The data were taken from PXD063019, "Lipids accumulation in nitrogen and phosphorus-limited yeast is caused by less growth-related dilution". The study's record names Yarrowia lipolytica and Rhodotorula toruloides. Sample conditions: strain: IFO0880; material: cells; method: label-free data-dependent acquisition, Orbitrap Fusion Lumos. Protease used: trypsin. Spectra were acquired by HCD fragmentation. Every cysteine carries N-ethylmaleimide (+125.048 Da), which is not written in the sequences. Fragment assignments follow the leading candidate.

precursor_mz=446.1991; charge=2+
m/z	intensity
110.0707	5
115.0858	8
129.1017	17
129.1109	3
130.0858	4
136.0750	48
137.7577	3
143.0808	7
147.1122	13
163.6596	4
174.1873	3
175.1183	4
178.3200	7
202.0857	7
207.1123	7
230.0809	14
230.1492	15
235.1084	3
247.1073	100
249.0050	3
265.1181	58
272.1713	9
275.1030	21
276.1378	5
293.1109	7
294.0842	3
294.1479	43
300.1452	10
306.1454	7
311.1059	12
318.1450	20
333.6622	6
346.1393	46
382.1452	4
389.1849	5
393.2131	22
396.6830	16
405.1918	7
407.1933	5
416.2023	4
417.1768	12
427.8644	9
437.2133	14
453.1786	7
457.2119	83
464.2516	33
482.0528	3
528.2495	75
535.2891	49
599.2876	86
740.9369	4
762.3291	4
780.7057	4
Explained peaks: {"147.1122": "y_1", "294.1479": "y_2", "457.2119": "y_3", "528.2495": "y_4", "599.2876": "y_5", "300.1452": "y_5++", "293.1109": "b_2", "129.1017": "y_1-H2O", "130.0858": "y_1-NH3", "230.1492": "y_2-CH4SO", "276.1378": "y_2-H2O", "393.2131": "y_3-CH4SO", "464.2516": "y_4-CH4SO", "535.2891": "y_5-CH4SO", "275.1030": "b_2-H2O", "346.1393": "b_3-H2O", "417.1768": "b_4-H2O", "265.1181": "a_2", "115.0858": "int AA-CO", "143.0808": "int AA", "207.1123": "int YA-CO", "235.1084": "int YA", "306.1454": "int YAA", "311.1059": "int YM[Oxidation]", "382.1452": "int AYM[Oxidation]", "453.1786": "int AAYM[Oxidation]", "136.0750": "immonium Y"}
Putative IDs:
#1 EYAAYM[Oxidation]K (confidence 99%)
Formula: C40H58N8O13S
Monoisotopic mass: 890.3844 Da
Error: -0.8 ppm
Matched intensity: 73%
Backbone bonds with an ion: 5 of 6
Precursor neutral mass: 890.384 Da